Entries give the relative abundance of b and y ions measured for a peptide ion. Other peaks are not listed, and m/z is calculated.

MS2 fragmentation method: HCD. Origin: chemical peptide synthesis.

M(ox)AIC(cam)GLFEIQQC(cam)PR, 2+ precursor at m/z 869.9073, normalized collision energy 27
  [1520.735,12%] = y12
  [1467.643,3%] = b12
  [1407.651,92%] = y11
  [1307.612,2%] = b11
  [1247.620,63%] = y10
  [1190.599,17%] = y9
  [1179.554,1%] = b10
  [1077.515,89%] = y8
  [1051.495,6%] = b9
  [938.411,11%] = b8
  [930.446,52%] = y7
  [809.368,8%] = b7
  [801.404,39%] = y6
  [760.871,8%] = y12²⁺
  [704.329,9%] = y11²⁺
  [688.320,59%] = y5
  [662.300,19%] = b6
  [560.261,27%] = y4
  [549.216,15%] = b5
  [492.194,14%] = b4
  [432.202,27%] = y3
  [332.164,100%] = b3
  [272.172,28%] = y2
  [219.080,44%] = b2
  [175.119,3%] = y1

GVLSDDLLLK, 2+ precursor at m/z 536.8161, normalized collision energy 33
  [916.535,58%] = y8
  [813.435,4%] = b8
  [803.451,100%] = y7
  [716.419,29%] = y6
  [601.392,12%] = y5
  [486.365,11%] = y4
  [458.771,7%] = y8²⁺
  [373.281,13%] = y3
  [357.213,3%] = b4
  [270.181,11%] = b3
  [260.197,18%] = y2
  [157.097,49%] = b2
  [147.113,10%] = y1

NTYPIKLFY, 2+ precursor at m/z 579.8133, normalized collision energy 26
  [977.545,12%] = b8
  [943.529,34%] = y7
  [830.477,12%] = b7
  [780.465,100%] = y6
  [717.393,2%] = b6
  [683.413,4%] = y5
  [570.329,9%] = y4
  [472.268,20%] = y7²⁺
  [442.234,1%] = y3
  [415.742,1%] = b7²⁺
  [390.736,15%] = y6²⁺
  [379.161,20%] = b3
  [329.150,10%] = y2
  [216.098,46%] = b2
  [182.081,24%] = y1